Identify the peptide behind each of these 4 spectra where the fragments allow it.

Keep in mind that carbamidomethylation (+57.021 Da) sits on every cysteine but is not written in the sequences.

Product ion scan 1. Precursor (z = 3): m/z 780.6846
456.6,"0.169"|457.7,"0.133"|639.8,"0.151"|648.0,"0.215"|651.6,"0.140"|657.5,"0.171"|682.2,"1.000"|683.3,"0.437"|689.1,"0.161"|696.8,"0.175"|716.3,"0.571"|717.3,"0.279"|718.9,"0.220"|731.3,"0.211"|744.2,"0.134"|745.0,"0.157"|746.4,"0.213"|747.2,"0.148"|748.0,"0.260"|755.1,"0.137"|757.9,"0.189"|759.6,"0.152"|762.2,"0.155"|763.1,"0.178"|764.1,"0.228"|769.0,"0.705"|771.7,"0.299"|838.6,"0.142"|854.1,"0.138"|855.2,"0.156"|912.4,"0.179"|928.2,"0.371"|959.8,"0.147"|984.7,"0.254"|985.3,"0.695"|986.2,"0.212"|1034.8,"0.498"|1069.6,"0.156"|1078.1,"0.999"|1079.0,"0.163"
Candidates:
#1 GQSVNM[Oxidation]TDVNGQT[Phospho]PLM[Oxidation]LSAHK (95%)
Mods: oxidation on M6, phosphorylation on T13 and oxidation on M16; Calculated mass: 2339.0287 Da
Peak labels:
m/z 912.4: y8
m/z 639.8: y11(2+) +GQT[Phospho]
m/z 696.8: y12(2+) +N
m/z 746.4: y13(2+) +V
m/z 928.2: y16(2+) +M[Oxidation]TD
m/z 985.3: y17(2+) +N
m/z 1034.8: y18(2+) +V
m/z 1078.1: y19(2+) +S
m/z 648.0: y12-98(2+)
m/z 716.3: b7-18
m/z 717.3: b7-18 isotope

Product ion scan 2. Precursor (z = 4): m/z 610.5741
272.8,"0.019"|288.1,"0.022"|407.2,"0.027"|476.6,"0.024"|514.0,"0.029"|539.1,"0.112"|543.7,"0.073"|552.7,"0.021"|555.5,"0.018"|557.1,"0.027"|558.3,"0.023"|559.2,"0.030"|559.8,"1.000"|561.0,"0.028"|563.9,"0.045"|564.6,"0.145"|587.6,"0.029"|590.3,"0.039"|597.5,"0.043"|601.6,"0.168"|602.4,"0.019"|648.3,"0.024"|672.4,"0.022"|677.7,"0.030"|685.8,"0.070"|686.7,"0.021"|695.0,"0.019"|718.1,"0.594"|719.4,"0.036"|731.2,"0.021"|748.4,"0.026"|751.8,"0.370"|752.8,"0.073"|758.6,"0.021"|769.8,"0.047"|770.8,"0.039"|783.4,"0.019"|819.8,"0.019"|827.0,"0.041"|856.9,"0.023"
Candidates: unassigned

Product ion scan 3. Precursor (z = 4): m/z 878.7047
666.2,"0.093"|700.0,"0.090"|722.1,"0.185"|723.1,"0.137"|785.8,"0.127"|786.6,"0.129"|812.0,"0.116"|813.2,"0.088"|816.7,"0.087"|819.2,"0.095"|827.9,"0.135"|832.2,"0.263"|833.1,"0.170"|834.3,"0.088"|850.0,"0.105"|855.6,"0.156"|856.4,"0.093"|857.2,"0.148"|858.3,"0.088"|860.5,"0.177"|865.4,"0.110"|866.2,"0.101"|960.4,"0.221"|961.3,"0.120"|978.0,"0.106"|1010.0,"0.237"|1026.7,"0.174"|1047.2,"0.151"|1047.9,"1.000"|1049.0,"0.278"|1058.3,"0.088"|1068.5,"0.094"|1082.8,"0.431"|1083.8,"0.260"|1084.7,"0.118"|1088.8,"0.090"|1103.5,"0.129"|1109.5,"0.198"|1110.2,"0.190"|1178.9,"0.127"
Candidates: not identified

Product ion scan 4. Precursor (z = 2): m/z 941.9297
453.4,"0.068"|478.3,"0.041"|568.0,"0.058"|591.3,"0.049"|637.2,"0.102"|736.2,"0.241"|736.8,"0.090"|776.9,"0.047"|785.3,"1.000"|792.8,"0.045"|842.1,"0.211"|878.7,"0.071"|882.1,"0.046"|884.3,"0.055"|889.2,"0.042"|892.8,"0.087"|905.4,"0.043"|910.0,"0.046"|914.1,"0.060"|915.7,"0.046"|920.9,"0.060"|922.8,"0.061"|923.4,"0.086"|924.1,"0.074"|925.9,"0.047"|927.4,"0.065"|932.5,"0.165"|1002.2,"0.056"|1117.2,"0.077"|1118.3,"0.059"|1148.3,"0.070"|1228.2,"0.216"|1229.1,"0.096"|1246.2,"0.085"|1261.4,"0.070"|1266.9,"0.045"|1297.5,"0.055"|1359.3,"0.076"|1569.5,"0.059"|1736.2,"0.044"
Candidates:
#1 EALPLIEDSS[Phospho]NCDIVK (60%)
#2 EALPLIEDS[Phospho]SNCDIVK (40%)
Localization is not certain.
Peak labels (first sequence):
m/z 1002.2: y8
m/z 1246.2: y10 +ED
m/z 1359.3: y11 +I
m/z 736.8: y12(2+) +L
m/z 1569.5: y13 +P
m/z 785.3: y13(2+)
m/z 842.1: y14(2+) +L
m/z 637.2: b6
m/z 1148.3: y10-98
m/z 1228.2: y10-18
m/z 1261.4: y11-98
m/z 736.2: y13-98(2+)
m/z 792.8: y14-98(2+)
m/z 892.8: parent-98(2+)
m/z 932.5: parent-18(2+)
m/z 1229.1: y10-18 isotope

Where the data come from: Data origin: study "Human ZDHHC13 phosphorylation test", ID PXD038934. Material from Homo sapiens was analysed. Purified human ZDHHC13 protein was examined for phosphorylation sites. A gel band of the protein was analysed by LC-MS/MS. There is no comparison between conditions. Gel bands of purified ZDHHC13 excised and analysed by microcapillary LC-MS/MS on an Orbitrap Fusion at an external facility. Recorded for this sample: material: purified ZDHHC13 protein gel band. For these measurements the instrument was Orbitrap Fusion. Fragments were measured at unit resolution, so match them within 0.5 m/z.